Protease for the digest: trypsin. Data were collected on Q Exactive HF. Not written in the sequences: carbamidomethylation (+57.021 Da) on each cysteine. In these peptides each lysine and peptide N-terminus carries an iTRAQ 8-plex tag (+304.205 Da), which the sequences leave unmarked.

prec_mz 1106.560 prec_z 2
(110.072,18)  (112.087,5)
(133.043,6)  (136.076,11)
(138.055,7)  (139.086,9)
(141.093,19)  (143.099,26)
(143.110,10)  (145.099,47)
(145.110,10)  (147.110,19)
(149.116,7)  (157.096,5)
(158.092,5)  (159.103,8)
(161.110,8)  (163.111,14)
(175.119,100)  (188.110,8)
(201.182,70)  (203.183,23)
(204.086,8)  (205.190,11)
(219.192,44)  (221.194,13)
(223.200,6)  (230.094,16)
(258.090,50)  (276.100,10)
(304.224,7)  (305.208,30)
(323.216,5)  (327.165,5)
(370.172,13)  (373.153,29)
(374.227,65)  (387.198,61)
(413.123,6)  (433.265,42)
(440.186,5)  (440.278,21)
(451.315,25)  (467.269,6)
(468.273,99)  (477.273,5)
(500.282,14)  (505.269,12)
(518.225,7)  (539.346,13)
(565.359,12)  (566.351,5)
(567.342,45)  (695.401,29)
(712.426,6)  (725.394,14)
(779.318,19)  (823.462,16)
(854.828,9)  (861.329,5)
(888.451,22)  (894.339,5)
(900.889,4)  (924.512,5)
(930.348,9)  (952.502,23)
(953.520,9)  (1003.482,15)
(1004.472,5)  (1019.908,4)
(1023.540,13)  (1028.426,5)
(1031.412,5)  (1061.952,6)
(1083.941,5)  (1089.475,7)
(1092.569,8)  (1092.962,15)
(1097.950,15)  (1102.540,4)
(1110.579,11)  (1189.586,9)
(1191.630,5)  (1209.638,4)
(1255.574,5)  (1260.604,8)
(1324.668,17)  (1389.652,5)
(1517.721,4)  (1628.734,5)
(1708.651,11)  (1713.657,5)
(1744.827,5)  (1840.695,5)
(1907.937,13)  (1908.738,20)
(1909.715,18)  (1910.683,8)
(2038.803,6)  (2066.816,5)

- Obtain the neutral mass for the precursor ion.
  By the relation M = (m/z − 1.00728) × 2, M is 2211.105 Da.

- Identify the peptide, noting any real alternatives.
  YVQQEASVDYCNK
Reliability: very high, 99%

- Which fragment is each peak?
  imm C(cam)	133.043
imm Y	136.076
a1	440.278
y1	451.315
b1	468.273
a2	539.346
y2	565.359
b2	567.342
b3	695.401
y3	725.394
b4	823.462
y4	888.451
a5	924.512
b5	952.502
y5	1003.482
b6	1023.540
b7-H2O	1092.569
y6	1102.540
b7	1110.579
y7	1189.586
b8-H2O	1191.630
b8	1209.638
y8	1260.604
b9	1324.668
y9	1389.652
y10	1517.721
y11-NH3	1628.734
y12	1744.827

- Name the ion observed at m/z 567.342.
  m/z 567.342 is assigned as b2, that is, the first 2 residues (YV), charge 1+.

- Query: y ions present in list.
  y1, y2, y3, y4, y5, y6, y7, y8, y9, y10 and y12.